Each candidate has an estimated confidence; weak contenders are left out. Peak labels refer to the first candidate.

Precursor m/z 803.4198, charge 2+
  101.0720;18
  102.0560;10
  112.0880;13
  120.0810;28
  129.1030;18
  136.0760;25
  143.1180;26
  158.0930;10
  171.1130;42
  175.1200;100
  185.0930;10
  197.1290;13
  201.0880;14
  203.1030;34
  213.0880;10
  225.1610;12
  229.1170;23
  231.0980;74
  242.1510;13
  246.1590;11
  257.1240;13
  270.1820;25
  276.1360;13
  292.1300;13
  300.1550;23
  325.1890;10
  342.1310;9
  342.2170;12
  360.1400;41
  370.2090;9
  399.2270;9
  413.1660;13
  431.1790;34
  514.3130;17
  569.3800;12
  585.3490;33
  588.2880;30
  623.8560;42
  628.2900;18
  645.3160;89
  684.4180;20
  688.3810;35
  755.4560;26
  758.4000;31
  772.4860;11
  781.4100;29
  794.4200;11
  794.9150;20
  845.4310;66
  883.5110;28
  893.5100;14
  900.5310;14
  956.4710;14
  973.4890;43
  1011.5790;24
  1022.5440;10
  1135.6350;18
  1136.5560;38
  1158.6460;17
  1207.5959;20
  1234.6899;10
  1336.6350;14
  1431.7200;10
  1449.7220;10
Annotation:
ion	m/z
y1	175.1200
y7	772.4860
y8	900.5310
y11^2+	623.8560
y12^2+	688.3810
b2	231.0980
b3	360.1400
b4	431.1790
b13	1431.7200
y1-NH3	158.0930
y4-NH3	514.3130
y5-NH3	585.3490
y6-NH3	684.4180
y7-NH3	755.4560
y8-NH3	883.5110
y9-NH3	1011.5790
y10-NH3	1158.6460
b2-H2O	213.0880
b3-H2O	342.1310
b4-H2O	413.1660
a2	203.1030
precursor-H2O^2+	794.4200
precursor-NH3^2+	794.9150
internal AV-CO	143.1180
internal AV	171.1130
internal EA	201.0880
internal AVA	242.1510
internal QQ	257.1240
internal FQ	276.1360
internal QAVA	370.2090
Imm-Q	101.0720
Imm-E	102.0560
Imm-R-NH3	112.0880
Imm-F	120.0810
Match: TEEAFQQAVASLRR (90%)
Modifications: none
Chemical formula: C68H112N22O23
Calculated monoisotopic mass: 1604.8271 Da
Precursor mass error: -1.3 ppm
From protein: Isocitrate dehydrogenase [NAD] subunit 1, mitochondrial (tca-6, Q7SFV4)
Residues: 95-108
Neutral mass: 1604.825 Da

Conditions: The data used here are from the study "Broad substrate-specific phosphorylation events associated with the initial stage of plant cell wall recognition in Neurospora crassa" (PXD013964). Material from Neurospora crassa was analysed. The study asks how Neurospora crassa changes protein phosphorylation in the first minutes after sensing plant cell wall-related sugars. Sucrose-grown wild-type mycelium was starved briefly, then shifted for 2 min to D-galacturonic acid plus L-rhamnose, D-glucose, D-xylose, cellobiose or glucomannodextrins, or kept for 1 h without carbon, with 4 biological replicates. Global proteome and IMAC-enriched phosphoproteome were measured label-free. Sample conditions: strain: FGSC 2489; genotype: wild type; medium: Vogel's salts, pre-grown on 2% sucrose; treatment: D-xylose; dose: 2 mM; time: 2 minute. Proteolysis was carried out with trypsin. The instrument used was Q Exactive.